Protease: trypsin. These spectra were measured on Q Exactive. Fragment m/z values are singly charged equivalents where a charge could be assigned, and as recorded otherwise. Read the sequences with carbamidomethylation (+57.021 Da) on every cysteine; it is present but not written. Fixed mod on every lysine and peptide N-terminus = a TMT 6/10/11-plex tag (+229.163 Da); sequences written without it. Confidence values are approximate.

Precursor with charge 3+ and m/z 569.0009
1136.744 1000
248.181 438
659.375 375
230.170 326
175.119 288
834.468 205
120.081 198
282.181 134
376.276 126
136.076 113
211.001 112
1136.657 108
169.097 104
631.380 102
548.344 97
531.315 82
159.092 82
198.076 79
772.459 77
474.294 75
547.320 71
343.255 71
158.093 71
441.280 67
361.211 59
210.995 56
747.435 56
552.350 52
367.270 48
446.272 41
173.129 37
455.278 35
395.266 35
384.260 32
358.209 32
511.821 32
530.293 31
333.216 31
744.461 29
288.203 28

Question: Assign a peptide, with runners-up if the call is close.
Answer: MIGQIVSSITASLR
ID confidence: 0.99

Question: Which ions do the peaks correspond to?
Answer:
  659.375 b4
  230.170 intact tag
  175.119 y1
  834.468 y8
  631.380 a4
  531.315 b3
  772.459 b5
  474.294 b2
  547.320 y5
  158.093 y1-NH3
  361.211 b1
  747.435 y7
  446.272 y4
  358.209 y3-NH3
  530.293 y5-NH3
  333.216 a1
  744.461 a5
  288.203 y2

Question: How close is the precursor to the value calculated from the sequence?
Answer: Since the calculated m/z is 569.0008, the error works out to +0.1 ppm.

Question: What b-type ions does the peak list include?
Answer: b1, b2, b3, b4 and b5.

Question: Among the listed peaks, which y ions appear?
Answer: y1, y2, y4, y5, y7 and y8.